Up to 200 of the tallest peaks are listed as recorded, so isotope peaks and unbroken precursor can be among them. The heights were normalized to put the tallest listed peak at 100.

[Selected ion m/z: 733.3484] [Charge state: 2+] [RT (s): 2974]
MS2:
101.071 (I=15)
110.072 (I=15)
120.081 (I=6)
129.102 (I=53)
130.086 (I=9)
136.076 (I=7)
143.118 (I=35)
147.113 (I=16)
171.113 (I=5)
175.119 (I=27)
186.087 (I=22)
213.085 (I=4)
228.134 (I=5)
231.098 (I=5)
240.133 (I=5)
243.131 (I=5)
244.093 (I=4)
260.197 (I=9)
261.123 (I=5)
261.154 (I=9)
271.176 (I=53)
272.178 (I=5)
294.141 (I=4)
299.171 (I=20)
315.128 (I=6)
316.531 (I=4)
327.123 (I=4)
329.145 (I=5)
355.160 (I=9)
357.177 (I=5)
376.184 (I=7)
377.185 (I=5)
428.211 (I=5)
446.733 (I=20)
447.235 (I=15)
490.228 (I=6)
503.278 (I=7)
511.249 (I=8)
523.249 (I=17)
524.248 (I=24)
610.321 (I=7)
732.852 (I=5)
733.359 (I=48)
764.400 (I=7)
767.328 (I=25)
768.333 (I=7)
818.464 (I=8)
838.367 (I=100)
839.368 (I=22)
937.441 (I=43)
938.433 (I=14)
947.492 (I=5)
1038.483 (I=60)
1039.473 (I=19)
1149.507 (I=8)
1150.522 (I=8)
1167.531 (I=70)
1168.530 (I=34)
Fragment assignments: y1 at 175.119 | y4 at 524.248 | y6 at 767.328 | y7 at 838.367 | y8 at 937.441 | y9 at 1038.483 | y10 at 1167.531 | b3 at 186.087 | b4 at 299.171 | b5 at 428.211 | y10-H2O at 1149.507 | b6-H2O at 511.249 | b7-H2O at 610.321 | a2 at 101.071 | a4 at 271.176 | GI-CO internal at 143.118 | GI internal at 171.113 | ET-H2O internal at 213.085 | GGI internal at 228.134 | ET internal at 231.098 | IE internal at 243.131 | NE internal at 244.093 | ANE internal at 315.128 | GGIE internal at 357.177 | imm F at 120.081 | a4 isotope at 272.178 | y6 isotope at 768.333 | y7 isotope at 839.368 | y10 isotope at 1168.530
Ranked matches:
#1 AGGIETVANEFSDR	99%
Mods: none
Formula: C61H96N18O24
Intensity explained: 65%
Cleavages seen: 8 of 13
Observed mass: 1464.682 Da

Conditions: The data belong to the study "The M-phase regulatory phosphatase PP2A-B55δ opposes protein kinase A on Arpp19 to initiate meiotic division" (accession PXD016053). Sample organism: Xenopus laevis. Digestion was done with trypsin. The spectra were recorded on Q Exactive Plus.